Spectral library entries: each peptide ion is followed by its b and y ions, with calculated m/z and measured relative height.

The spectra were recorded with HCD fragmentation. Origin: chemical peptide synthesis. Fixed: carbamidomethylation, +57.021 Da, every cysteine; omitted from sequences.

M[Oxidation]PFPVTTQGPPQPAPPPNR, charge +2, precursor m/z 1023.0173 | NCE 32
175.119 6 y1+
245.095 39 b2+
386.215 9 y3+
392.164 62 b3+
483.267 20 y4+
489.217 2 b4+
535.791 16 y10++
580.320 100 y5+
588.285 8 b5+
651.357 5 y6+
748.410 50 y7+
827.439 14 y16++
900.973 7 y17++
918.439 1 b8+
949.500 2 y18++
973.521 16 y9+
975.460 2 b9+
1070.574 58 y10+
1072.513 2 b10+
1127.596 64 y11+
1255.654 22 y12+
1356.702 33 y13+
1457.750 46 y14+
1556.818 8 y15+
1653.871 77 y16+
1800.939 9 y17+

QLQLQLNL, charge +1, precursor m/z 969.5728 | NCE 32
242.150 80 b2+
246.145 6 y2+
359.229 5 y3+
370.208 100 b3+
483.293 31 b4+
487.287 3 y4+
600.372 2 y5+
611.351 9 b5+
724.435 3 b6+

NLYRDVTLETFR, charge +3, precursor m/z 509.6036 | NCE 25
175.119 4 y1+
228.134 8 b2+
322.187 4 y2+
331.666 3 b5++
333.184 6 y5++
381.201 2 b6++
383.708 3 y6++
423.235 23 y3+
431.725 5 b7++
552.278 48 y4+
568.807 5 y9++
650.338 100 y10++
662.326 6 b5+
665.362 28 y5+
706.880 11 y11++
761.394 11 b6+
766.409 14 y6+
862.442 14 b7+
975.526 3 b8+

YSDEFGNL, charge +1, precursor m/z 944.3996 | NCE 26
246.145 23 y2+
251.103 12 b2+
303.166 13 y3+
366.130 38 b3+
450.235 79 y4+
495.172 100 b4+
579.277 11 y5+
642.241 85 b5+
694.304 11 y6+
699.262 44 b6+
781.336 5 y7+
813.305 56 b7+

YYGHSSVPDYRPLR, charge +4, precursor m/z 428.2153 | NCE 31
175.119 4 y1+
306.171 2 y7+++
352.714 100 y5++
385.256 7 y3+
410.227 2 y6++
442.902 5 y11+++
458.754 14 y7++
461.909 3 y12+++
508.288 2 y8++
516.264 3 y13+++
551.804 7 y9++
595.320 22 y10++
663.849 1 y11++
692.360 1 y12++

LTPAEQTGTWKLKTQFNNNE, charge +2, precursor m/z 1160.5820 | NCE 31
215.139 11 b2+
262.103 7 y2+
376.146 13 y3+
383.229 5 b4+
490.189 14 y4+
512.271 8 b5+
637.258 14 y5+
640.330 8 b6+
741.378 6 b7+
765.316 3 y6+
798.399 3 b8+
899.447 5 b9+
904.950 4 y15++
969.471 8 y16++
994.459 23 y8+
1053.516 100 y18++
1085.526 5 b10+
1104.040 8 y19++
1107.543 17 y9+
1235.638 16 y10+
1326.705 7 b12+
1421.717 10 y11+
1454.800 6 b13+
1579.786 10 y13+
1680.834 7 y14+